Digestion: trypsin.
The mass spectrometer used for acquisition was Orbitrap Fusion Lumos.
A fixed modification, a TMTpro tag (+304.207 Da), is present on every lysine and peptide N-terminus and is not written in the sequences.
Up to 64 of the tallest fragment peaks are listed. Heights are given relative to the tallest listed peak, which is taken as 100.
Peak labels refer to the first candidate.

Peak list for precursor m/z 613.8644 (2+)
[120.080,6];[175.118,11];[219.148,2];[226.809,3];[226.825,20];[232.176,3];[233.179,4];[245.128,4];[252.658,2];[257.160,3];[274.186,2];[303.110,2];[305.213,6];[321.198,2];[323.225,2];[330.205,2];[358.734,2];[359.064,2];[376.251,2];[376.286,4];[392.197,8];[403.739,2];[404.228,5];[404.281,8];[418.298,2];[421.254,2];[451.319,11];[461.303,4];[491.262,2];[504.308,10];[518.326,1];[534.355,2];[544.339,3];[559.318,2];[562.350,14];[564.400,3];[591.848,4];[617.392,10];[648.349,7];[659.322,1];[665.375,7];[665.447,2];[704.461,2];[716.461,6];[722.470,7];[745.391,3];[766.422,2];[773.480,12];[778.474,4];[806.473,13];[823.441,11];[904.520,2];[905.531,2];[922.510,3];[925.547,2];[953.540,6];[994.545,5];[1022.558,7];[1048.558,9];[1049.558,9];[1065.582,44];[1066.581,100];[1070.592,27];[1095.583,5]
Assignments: imm(F) = 120.080, y1 = 175.118, y2-NH3 = 257.160, y2 = 274.186, tag ion = 305.213, a1 = 376.286, internal PFF = 392.197, y3-NH3 = 404.228, b1 = 404.281, y3 = 421.254, b2 = 461.303, internal PFFV = 491.262, a3 = 534.355, b3-H2O = 544.339, b3 = 562.350, y5-NH3 = 648.349, y5 = 665.375, y6 = 766.422, a5 = 778.474, b5 = 806.473, y7 = 823.441, a6 = 925.547, b6 = 953.540
Candidate: VGTPFFVR - 99%
Modifications: only the fixed ones
Theoretical neutral mass: 1225.7144 Da
Mass error: -0.1 ppm
Cleavages seen: 6 of 7
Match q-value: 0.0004
Precursor neutral mass: 1225.714 Da
Residues whose order the peaks leave open: P4-F5
Apparently also in the isolation window: AQIVGMNVGTLK, 3+, precursor 613.71. Ions: y1 = 451.319, b2 = 504.308, y2 = 564.400, b3 = 617.392, y3 = 665.447, b4 = 716.461, y4 = 722.470, b5 = 773.480, b6 = 904.520